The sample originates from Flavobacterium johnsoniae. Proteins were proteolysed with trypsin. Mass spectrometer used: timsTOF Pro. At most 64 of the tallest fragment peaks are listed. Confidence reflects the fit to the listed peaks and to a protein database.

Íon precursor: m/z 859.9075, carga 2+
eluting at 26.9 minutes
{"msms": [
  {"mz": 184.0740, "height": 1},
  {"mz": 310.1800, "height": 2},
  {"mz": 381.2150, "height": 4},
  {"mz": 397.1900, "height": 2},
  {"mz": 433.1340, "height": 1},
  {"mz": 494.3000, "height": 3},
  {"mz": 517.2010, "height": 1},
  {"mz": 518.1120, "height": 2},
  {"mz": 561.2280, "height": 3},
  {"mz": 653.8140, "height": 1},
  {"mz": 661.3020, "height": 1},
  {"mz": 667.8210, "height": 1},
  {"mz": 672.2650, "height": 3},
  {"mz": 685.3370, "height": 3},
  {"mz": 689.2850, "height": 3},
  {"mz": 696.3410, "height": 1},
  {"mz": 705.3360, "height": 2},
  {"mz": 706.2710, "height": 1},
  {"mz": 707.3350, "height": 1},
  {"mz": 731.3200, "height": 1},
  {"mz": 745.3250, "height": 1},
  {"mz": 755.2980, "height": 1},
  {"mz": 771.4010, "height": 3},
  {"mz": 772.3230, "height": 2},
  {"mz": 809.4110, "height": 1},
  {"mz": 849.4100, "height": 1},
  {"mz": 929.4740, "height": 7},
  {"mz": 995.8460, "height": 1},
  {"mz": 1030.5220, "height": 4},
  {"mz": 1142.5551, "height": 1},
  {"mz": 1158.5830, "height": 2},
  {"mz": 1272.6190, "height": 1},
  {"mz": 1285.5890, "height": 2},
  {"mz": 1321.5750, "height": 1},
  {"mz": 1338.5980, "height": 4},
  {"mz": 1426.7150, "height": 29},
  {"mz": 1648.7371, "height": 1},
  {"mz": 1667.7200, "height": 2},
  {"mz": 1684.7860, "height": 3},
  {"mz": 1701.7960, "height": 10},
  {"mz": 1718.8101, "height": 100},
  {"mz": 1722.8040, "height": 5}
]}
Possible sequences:
* YQ(deam)GPNQTGTYNLAYK, 0.98
Modified residues: deamidation on Q2; Elemental formula: C77H111N19O26; Calculated mass: 1717.7948 Da; Organism: Flavobacterium johnsoniae
Interpreted peaks: y2 310.18, y3 381.22, y4 494.30, y6 771.40, y8 929.47, y9 1030.52, y10 1158.58, y11 1272.62, y12++ 685.34, y13 1426.72, b5 561.23, b6 689.29, b12 1338.60, y13-NH3++ 705.34, b6-NH3 672.27, b7-H2O 772.32, b12-NH3 1321.58, precursor 1718.81